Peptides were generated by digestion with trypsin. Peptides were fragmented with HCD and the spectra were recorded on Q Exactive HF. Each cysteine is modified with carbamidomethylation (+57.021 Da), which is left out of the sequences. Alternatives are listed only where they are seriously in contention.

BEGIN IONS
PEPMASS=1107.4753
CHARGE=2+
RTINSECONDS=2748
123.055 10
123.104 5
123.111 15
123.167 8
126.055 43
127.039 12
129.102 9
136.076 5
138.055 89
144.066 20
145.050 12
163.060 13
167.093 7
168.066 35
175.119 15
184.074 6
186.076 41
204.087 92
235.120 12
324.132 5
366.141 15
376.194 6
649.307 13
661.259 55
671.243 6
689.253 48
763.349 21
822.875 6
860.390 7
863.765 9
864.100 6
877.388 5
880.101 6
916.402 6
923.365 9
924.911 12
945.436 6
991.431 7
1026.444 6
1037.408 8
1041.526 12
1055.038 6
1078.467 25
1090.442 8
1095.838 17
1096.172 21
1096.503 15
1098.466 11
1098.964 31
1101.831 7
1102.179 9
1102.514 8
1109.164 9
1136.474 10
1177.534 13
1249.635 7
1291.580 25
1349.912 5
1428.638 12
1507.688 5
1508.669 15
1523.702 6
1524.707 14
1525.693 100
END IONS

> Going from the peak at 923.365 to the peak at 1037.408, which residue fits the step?
With a residue mass of 114.043, asparagine (N) matches the gap of 114.043.

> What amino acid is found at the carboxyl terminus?
Arginine, written R.

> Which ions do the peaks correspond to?
immonium Y	136.076
y1	175.119
EGH internal	324.132
y3	376.194
y5	649.307
a6	661.259
b6-18	671.243
b6	689.253
y6	763.349
y14-18(2+)	822.875
y15(2+)	860.390
y7	877.388
y16-17(2+)	916.402
b8	923.365
y16(2+)	924.911
y8	991.431
b9	1037.408
y9	1078.467
precursor-18(2+)	1098.466
precursor-17(2+)	1098.964
b10	1136.474
y10	1177.534
y11	1291.580
y12	1428.638
y13-18	1507.688
y13-17	1508.669
y13	1525.693

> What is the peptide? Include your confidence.
SYDEGHPHNVSNNNSWSNR
P(correct): 0.99

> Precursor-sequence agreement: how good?
A theoretical m/z of 1107.4708 puts the error at +4.1 ppm.

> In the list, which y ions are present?
y1, y3, y5, y6, y7, y8, y9, y10, y11, y12, y13, y15 and y16.

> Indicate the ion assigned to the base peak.
m/z 1525.693 is due to y13, that is, the last 13 residues (PHNVSNNNSWSNR), charge 1+.